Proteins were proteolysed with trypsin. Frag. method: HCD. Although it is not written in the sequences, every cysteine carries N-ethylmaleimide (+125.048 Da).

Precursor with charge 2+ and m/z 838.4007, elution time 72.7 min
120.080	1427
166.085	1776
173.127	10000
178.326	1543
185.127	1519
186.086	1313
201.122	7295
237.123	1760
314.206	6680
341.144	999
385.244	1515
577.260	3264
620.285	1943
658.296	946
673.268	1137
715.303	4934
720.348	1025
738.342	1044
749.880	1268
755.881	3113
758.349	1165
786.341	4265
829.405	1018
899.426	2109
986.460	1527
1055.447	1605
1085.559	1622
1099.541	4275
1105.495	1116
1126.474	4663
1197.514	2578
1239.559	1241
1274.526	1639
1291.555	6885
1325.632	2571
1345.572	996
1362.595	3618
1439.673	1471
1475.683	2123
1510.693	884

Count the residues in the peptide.
A total of 15 residues.

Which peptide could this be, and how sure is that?
SILAGEYDHLPENAF
Estimated confidence: 0.99

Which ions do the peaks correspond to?
166.085 y1 +F | 237.123 y2 +A | 577.260 y5 +PEN | 1105.495 y9 | 1291.555 y11 +GE | 1362.595 y12 +A | 1475.683 y13 +L | 738.342 y13++ | 201.122 b2 +SI | 314.206 b3 +L | 385.244 b4 +A | 986.460 b9 | 1099.541 b10 +L | 1325.632 b12 +PE | 1439.673 b13 +N | 720.348 b13++ | 1510.693 b14 +A | 1274.526 y11-NH3 | 1345.572 y12-NH3 | 173.127 a2 | 829.405 p-H2O++ | 185.127 internal LA | 186.086 internal NA | 341.144 internal PEN | 120.080 Imm-F

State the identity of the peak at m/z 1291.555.
The peak at m/z 1291.555 belongs to y11, i.e. the last 11 residues (GEYDHLPENAF), charge 1+.

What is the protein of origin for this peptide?
ATP synthase subunit beta (RHTO0S_15e02234g, A0A061BL56, Rhodotorula toruloides), residues 501 to 515 (not unique: other genes encoding it, 1).